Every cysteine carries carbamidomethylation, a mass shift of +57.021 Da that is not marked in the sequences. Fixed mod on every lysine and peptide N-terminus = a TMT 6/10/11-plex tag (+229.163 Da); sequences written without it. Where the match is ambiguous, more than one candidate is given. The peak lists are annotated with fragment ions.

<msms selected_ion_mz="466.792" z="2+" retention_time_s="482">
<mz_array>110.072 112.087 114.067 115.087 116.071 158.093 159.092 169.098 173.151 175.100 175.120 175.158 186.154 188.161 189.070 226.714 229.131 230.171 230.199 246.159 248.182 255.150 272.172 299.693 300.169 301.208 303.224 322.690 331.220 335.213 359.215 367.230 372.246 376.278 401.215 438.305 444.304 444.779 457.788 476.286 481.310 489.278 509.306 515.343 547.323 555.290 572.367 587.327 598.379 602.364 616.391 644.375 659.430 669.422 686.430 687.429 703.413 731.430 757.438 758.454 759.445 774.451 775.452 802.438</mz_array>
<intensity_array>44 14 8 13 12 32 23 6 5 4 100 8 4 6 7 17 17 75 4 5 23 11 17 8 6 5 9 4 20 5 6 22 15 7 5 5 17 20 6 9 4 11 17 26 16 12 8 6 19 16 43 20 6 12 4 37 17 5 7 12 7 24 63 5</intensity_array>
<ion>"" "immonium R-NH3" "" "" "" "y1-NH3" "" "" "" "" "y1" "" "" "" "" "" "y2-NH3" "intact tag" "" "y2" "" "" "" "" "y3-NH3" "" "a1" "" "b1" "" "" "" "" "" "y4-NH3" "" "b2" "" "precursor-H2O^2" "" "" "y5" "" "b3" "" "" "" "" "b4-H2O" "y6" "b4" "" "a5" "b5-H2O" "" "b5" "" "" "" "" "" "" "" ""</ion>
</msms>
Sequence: TLATAAR
Assignment confidence: 90%
PTMs: only the fixed ones
Molecular formula: C37[13C]4H74N11[15N]O12
Matched intensity: 46%
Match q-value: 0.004

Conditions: Organism: Arabidopsis thaliana. Sample conditions: material: whole seedlings. Proteolytic enzyme: trypsin. The instrument was Q Exactive, and the fragmentation method was HCD.